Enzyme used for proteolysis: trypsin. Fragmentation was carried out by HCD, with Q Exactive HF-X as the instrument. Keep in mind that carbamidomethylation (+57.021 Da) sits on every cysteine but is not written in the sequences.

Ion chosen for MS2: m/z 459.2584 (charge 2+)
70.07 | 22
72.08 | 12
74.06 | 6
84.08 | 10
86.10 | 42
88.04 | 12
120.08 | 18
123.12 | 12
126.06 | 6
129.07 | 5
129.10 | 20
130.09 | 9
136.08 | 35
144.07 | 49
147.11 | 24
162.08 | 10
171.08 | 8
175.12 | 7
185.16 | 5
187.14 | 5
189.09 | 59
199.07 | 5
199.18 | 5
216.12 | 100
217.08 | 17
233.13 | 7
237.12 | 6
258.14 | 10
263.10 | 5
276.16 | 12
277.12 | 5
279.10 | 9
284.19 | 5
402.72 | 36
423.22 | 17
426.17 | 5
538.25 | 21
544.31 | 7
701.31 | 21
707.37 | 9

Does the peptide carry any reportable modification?
No modification to report.

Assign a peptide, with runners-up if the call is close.
IPYVNSPK
Reliability: very high, 99%
Other possibilities: nothing close

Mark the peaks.
86.10 = Imm-L/I, 402.72 = y7++, 136.08 = Imm-Y, 147.11 = y1, 70.07 = Imm-P, 129.10 = y1-H2O, 72.08 = Imm-V, 84.08 = Imm-K-NH3, 707.37 = y6, 130.09 = y1-NH3, 544.31 = y5

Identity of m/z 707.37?
The peak at m/z 707.37 is assigned to y6, which represents the last 6 residues (YVNSPK), charge 1+.

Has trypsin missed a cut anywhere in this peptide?
The peptide contains none.